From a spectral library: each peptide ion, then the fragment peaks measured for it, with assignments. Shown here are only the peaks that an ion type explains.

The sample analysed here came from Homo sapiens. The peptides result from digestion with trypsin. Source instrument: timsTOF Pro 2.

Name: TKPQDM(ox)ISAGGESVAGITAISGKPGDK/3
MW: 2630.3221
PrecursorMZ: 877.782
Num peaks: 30
416.212 49 y4
544.305 28 y5
570.281 13 b5
688.352 75 y7
717.327 26 b6
764.857 11 b16-NH3++
801.439 36 y8
829.898 19 b17++
830.401 46 b7
871.425 12 b18-H2O++
872.482 111 y9
880.440 44 b18++
973.531 164 y10
1086.613 32 y11
1143.626 73 y12
1201.599 34 y25++
1214.668 141 y13
1231.571 44 b12
1300.586 93 b13-H2O
1313.723 12 y14
1318.591 84 b13
1417.652 10 b14
1527.703 46 b16-H2O
1545.729 61 b16
1625.821 26 y18-H2O
1830.896 32 b19
1914.982 19 y21
2177.060 20 y23
2485.233 21 b26
2631.325 999 prec
Confidence in the match: 99%

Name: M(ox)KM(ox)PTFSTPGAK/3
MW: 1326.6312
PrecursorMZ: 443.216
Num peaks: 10
218.148 94 y2
372.222 999 y4
423.173 137 b3
455.259 111 y5-H2O
560.301 397 y6
603.258 109 b5-H2O
621.271 140 b5
707.370 877 y7
768.348 165 b6
791.375 114 b7-CH4SO
Confidence in the match: 99%